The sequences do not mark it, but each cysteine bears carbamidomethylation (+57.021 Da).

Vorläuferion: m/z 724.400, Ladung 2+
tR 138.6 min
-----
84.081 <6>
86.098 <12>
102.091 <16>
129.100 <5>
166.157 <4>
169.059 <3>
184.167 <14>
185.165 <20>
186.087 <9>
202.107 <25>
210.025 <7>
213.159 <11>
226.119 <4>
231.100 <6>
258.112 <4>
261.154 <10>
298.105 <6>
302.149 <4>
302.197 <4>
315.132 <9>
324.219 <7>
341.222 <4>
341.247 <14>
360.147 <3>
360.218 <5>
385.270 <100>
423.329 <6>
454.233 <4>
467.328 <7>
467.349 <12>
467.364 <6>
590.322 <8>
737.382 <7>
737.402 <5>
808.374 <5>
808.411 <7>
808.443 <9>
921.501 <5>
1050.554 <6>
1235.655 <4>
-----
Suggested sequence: VLGQEIAFTEVNK (prob. 99%)
PTMs: none | Intensity explained: 29% | Backbone bonds with an ion: 8 of 12 | From protein: Vitellogenin-A1 (LOC108714181, A0A1L8GLM1) | Taxon: Xenopus laevis | Order not shown by the fragments: V1-L2, G3-Q4, T9-E10, N12-K13
Fragment annotation:
  84.08 imm(K-17)
  86.10 imm(L/I)
  129.10 y1-18
  185.17 a2
  213.16 b2
  261.15 y2
  315.13 int GQE
  360.22 y3
  590.32 y5
  737.38 y6
  808.41 y7
  921.50 y8
  1050.55 y9
  1235.66 y11

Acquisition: This one is from Xenopus laevis. The protein sample was treated with trypsin for digestion.